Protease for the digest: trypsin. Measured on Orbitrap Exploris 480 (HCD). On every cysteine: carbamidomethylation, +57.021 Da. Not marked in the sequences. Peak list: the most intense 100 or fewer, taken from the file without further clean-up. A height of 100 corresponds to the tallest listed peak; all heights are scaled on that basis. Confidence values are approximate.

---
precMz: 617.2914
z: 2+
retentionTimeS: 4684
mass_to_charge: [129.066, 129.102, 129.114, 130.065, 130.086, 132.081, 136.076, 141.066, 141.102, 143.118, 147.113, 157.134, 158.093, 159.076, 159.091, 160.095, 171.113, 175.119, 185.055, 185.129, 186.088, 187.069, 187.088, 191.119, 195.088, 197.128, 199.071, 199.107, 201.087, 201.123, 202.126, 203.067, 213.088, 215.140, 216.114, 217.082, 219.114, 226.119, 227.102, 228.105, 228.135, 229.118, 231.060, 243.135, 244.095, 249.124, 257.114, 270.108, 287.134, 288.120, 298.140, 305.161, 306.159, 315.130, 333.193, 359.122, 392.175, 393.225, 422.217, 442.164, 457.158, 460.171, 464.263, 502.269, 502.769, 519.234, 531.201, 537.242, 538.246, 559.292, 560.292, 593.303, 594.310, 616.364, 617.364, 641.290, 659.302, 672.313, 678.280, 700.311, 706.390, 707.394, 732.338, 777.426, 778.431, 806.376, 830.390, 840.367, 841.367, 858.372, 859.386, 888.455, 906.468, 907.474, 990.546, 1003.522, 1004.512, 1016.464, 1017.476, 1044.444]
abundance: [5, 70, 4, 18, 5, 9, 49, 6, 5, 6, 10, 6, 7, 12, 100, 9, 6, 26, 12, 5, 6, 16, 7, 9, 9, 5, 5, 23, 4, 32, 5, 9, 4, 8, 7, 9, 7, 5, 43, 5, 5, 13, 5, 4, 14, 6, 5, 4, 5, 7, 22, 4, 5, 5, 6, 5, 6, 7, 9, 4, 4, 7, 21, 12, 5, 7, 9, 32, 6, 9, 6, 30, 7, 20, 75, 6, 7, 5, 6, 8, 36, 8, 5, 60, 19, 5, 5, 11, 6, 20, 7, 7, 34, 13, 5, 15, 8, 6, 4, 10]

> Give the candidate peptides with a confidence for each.
1) DDPEALEAAFR: almost certain

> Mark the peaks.
175.119 y(1) +R, 393.225 y(3) +AF, 464.263 y(4) +A, 593.303 y(5) +E, 706.390 y(6) +L, 777.426 y(7) +A, 906.468 y(8) +E, 1003.522 y(9) +P, 502.269 y(9) 2+, 231.060 b(2) +DD, 457.158 b(4) +PE, 158.093 y(1)-NH3, 305.161 y(2)-NH3, 888.455 y(8)-H2O, 203.067 a(2), 298.140 PEA internal, 129.114 imm R, 502.769 y(9) 2+ 13C, 594.310 y(5) 13C, 707.394 y(6) 13C, 778.431 y(7) 13C, 907.474 y(8) 13C

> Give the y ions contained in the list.
y1, y3, y4, y5, y6, y7, y8 and y9.

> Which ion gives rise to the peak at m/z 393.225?
That's y(3) at m/z 393.225, in other words the last 3 residues (AFR), charge 1+.

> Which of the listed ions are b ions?
b2 and b4.

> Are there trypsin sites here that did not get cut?
None.